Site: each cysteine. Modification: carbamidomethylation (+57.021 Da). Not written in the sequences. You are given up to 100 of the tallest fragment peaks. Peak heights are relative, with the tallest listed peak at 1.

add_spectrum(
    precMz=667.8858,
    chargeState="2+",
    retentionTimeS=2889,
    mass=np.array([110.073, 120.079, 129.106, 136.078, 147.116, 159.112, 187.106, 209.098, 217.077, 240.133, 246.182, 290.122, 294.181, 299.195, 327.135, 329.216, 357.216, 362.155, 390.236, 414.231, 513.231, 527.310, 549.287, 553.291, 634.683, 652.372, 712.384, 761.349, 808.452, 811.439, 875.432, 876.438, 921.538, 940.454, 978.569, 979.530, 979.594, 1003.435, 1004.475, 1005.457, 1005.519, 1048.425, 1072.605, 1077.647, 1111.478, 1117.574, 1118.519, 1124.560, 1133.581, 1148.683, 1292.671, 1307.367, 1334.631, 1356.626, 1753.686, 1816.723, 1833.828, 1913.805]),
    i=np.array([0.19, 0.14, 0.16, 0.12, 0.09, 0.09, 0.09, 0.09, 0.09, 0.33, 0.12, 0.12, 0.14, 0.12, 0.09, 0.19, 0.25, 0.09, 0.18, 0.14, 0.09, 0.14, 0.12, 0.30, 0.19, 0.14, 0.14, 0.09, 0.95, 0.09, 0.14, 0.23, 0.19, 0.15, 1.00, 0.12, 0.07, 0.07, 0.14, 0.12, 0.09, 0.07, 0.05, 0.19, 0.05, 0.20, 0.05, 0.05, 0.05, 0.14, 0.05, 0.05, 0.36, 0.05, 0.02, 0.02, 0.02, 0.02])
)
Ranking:
1) VSAVGIGVVYGSVK (prob. 99%)
Mods: none | Monoisotopic mass: 1333.7606 Da | Precursor error: -2.6 ppm | Explained intensity: 53% | Backbone bonds with an ion: 10 of 13 | Residues the ladder does not order: V1-S2, G7-V8, G11-S12
Marked peaks: 136.078 imm(Y), 147.116 y1, 159.112 a2, 187.106 b2, 240.133 b3-H2O, 246.182 y2, 329.216 a4, 357.216 b4, 390.236 y4, 414.231 b5, 527.310 b6, 553.291 y5, 652.372 y6, 808.452 y8, 921.538 y9, 978.569 y10, 1077.647 y11, 1148.683 y12

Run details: Embryos from imbibed half-grains were extracted in 8 M urea, digested with Lys-C and trypsin, and SDB-XC desalted. Phosphopeptides were enriched by HAMMOC titania tips and analysed by LC-MS/MS on a TripleTOF 5600. The sample was digested using trypsin. What were the spectra measured on? TripleTOF 5600.